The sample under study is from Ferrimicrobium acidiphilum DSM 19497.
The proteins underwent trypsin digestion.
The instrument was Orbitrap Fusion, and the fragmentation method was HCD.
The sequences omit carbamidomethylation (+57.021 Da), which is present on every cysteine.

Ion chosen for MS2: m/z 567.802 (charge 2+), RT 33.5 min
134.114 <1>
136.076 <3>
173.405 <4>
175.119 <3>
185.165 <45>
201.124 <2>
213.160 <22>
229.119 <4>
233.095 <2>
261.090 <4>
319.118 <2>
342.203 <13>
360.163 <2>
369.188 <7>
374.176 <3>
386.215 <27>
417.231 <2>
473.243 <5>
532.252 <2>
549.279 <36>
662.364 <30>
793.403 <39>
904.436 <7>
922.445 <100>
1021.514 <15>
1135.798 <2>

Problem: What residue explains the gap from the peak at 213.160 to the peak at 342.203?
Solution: They sit 129.043 apart, and that matches glutamate (E) (residue mass 129.043).

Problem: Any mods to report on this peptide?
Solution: None.

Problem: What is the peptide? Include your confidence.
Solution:
- IVEMLYPNR (very strong)

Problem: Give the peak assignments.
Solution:
- y1, 175.119
- y3, 386.215
- y4, 549.279
- y5, 662.364
- y6, 793.403
- y7, 922.445
- y8, 1021.514
- b2, 213.160
- b3, 342.203
- b4, 473.243
- y3-NH3, 369.188
- y4-NH3, 532.252
- y7-H2O, 904.436
- a2, 185.165
- int VE-CO, 201.124
- int VE, 229.119
- int EM-CO, 233.095
- int EM, 261.090
- int EML, 374.176
- imm Y, 136.076

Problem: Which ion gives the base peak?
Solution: At m/z 922.445: y7, corresponding to the last 7 residues (EMLYPNR), charge 1+.